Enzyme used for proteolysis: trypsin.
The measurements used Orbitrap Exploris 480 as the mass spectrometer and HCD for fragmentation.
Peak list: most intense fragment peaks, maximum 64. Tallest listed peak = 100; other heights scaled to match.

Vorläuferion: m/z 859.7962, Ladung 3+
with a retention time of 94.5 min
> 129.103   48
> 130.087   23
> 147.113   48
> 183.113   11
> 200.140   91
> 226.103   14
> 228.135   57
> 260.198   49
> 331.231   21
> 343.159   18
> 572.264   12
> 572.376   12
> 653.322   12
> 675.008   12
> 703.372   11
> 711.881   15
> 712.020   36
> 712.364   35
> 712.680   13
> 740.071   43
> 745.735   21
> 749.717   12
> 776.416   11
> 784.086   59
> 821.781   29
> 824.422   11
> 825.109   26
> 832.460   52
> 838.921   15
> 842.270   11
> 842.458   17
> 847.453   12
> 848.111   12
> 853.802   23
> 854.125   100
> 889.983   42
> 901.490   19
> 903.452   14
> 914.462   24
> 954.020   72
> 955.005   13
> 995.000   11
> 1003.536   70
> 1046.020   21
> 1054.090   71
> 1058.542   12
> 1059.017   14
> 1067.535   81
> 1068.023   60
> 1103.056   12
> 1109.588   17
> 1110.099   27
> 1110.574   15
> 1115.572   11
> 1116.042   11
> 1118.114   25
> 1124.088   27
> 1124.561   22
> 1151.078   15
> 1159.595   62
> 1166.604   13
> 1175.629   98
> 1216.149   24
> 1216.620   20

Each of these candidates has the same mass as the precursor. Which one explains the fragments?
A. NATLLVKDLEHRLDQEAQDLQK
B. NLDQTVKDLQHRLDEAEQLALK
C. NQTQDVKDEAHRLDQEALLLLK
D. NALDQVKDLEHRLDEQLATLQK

Candidate B: NLDQTVKDLQHRLDEAEQLALK.

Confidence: 99%
Ion assignments:
854.125,parent-NH3+++
1175.629,y20++
200.140,a2
1067.535,b18++
954.020,y16++
1054.090,y18++
1003.536,y17++
1159.595,b20++
784.086,y20+++
228.135,b2
832.460,y14++
260.198,y2
147.113,y1
129.103,y1-H2O
889.983,y15++
821.781,y21+++
1124.088,b19++
1110.099,y19-NH3++ M+1
1118.114,y19++
1216.149,b21++
914.462,b8
130.087,y1-NH3
853.802,parent-H2O+++
331.231,y3
901.490,y8
343.159,b3
1109.588,y19-NH3++
711.881,y12++
1151.078,b20-NH3++
903.452,b15++
1059.017,b18-NH3++
1166.604,y20-H2O++
572.264,b5
1058.542,b18-H2O++
572.376,y5
653.322,b6-H2O
703.372,y12-NH3++
995.000,b17-NH3++
1115.572,b19-NH3++